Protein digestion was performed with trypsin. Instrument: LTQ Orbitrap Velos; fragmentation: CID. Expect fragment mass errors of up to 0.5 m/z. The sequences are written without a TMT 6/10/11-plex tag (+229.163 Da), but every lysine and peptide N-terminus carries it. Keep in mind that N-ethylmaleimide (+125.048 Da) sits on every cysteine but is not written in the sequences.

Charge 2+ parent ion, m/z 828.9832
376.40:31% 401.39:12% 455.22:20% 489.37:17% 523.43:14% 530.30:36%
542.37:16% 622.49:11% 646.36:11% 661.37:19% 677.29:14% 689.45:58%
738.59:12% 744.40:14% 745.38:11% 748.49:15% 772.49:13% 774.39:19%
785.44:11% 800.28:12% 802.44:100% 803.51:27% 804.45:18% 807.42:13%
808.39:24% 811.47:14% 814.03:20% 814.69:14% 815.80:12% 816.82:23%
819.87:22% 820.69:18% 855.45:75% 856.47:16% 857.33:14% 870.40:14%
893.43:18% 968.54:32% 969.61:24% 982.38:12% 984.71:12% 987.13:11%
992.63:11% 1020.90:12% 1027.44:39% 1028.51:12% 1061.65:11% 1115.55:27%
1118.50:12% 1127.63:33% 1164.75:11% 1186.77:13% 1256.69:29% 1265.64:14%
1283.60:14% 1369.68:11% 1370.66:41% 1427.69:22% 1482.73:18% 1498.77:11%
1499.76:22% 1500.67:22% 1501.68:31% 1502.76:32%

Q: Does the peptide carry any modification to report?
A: No modifications to list.

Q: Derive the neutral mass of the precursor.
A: 1655.952 Da [(m/z − 1.00728) × 2].

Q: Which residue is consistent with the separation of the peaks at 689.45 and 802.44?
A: Gap of 112.99 observed, consistent with residue mass 113.08 for leucine or isoleucine (L/I).

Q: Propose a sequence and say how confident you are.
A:
1) GPSAFIPVEEILR, 0.99

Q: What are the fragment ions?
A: 401.39 y3; 530.30 y4; 542.37 b4; 661.37 a5; 689.45 b5; 802.44 b6; 803.51 b6 13C; 819.87 precursor-H2O++; 855.45 y7; 856.47 y7 13C; 968.54 y8; 969.61 y8 13C; 1115.55 y9; 1127.63 b9; 1186.77 y10; 1256.69 b10; 1369.68 b11; 1370.66 y12; 1482.73 b12

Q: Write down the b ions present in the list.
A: b4, b5, b6, b9, b10, b11 and b12.

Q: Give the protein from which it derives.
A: Sestrin-2 (Sesn2, P58043), residues 43 to 55.